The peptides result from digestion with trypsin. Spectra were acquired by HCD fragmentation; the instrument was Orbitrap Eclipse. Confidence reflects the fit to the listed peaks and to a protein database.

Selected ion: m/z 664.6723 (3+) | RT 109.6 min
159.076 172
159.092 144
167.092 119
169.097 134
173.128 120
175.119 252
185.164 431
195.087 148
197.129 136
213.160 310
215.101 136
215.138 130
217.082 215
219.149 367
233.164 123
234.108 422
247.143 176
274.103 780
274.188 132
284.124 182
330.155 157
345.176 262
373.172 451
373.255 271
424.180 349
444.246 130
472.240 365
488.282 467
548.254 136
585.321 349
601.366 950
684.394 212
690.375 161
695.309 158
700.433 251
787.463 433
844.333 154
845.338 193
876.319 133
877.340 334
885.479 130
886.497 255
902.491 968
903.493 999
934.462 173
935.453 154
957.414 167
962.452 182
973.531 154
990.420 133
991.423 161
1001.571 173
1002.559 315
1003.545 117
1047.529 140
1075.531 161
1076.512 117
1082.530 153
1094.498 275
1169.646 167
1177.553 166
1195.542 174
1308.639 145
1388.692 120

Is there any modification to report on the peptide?
No modifications to list.

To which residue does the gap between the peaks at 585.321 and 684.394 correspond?
The two peaks differ by 99.073; this matches valine (V), residue mass 99.068.

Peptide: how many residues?
The peptide has 19 residues.

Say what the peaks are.
234.108 [y2 +TN]; 695.309 [y7]; 1094.498 [y10 +GWR]; 1195.542 [y11 +T]; 1308.639 [y12 +L]; 159.076 [b2 +TG]; 274.103 [b3 +D]; 373.172 [b4 +V]; 472.240 [b5 +V]; 585.321 [b6 +I]; 684.394 [b7 +V]; 217.082 [y2-NH3]; 1177.553 [y11-H2O]; 345.176 [a4]; 444.246 [a5]; 159.092 [W immonium]

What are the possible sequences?
1) TGDVVIVLTGWRPGSGYTN, probability 0.99

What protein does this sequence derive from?
Pyruvate kinase (H671_4g13041, A0A098KXC0), residues 719 to 737; number of other genes with the same peptide: 2.

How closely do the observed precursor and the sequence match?
theoretical_mz=664.6777; error=-8.1 ppm.